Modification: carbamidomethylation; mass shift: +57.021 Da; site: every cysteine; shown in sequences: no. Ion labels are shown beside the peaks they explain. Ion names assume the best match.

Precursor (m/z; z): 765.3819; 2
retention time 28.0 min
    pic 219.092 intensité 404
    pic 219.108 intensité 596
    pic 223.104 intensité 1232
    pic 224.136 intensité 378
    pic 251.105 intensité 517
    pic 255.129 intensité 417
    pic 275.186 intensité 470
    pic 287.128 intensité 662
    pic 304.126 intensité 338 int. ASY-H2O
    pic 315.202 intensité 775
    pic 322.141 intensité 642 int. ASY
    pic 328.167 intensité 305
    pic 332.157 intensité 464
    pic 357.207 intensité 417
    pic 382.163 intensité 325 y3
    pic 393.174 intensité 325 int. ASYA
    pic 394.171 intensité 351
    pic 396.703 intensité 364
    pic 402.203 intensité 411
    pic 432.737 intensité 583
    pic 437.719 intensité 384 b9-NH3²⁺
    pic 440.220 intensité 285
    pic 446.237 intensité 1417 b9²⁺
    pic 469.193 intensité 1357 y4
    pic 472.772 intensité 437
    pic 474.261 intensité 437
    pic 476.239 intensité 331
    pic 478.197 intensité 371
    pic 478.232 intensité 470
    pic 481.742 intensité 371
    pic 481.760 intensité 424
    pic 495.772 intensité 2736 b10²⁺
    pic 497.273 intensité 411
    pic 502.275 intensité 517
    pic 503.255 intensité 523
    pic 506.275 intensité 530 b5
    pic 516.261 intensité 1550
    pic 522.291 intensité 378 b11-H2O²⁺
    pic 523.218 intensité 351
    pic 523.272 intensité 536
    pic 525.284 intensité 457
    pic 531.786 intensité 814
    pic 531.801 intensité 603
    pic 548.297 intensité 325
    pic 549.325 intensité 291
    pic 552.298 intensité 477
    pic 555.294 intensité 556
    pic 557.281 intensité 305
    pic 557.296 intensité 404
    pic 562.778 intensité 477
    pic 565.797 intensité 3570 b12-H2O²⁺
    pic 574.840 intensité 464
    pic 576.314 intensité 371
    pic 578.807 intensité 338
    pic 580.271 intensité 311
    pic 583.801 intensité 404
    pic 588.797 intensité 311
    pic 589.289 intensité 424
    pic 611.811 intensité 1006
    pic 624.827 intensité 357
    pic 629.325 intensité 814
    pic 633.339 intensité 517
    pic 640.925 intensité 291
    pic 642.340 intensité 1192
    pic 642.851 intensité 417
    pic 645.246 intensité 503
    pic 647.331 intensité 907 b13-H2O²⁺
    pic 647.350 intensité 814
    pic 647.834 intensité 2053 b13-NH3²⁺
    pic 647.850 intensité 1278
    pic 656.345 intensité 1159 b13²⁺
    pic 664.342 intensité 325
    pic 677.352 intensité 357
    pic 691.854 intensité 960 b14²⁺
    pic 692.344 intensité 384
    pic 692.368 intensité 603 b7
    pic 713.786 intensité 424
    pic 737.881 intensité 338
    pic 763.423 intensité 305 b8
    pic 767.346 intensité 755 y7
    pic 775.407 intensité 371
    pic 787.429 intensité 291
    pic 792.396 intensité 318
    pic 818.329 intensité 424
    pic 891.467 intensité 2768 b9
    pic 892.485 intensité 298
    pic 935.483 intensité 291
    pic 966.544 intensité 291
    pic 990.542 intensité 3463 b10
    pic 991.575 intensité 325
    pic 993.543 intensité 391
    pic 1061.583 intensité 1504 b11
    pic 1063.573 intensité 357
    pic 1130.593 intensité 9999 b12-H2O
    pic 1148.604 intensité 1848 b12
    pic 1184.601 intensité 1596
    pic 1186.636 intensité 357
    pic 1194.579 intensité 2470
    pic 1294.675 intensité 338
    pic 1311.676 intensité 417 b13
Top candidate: VPTAHSVAQVASYAE (firm, 99%)
Modifications: none
Precursor mass error: -1.9 ppm
Intensity explained: 49%
Cleavages seen: 9 of 14
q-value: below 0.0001
Protein match: Prolyl 4-hydroxylase, alpha subunit (CCNA_02912, A0A0H3CBT9)
Protein's organism: Caulobacter vibrioides
Peptide ends: one end was not made by the enzyme
Stretches of unproven order: V1-H5, S6-V7

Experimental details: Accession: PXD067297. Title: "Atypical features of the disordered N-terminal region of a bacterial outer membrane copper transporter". Organism(s): Caulobacter vibrioides NA1000. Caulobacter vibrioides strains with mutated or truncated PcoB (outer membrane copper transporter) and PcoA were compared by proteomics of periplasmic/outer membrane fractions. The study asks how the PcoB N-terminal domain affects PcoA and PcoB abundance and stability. The digest was prepared with trypsin. For these measurements the instrument was timsTOF Pro.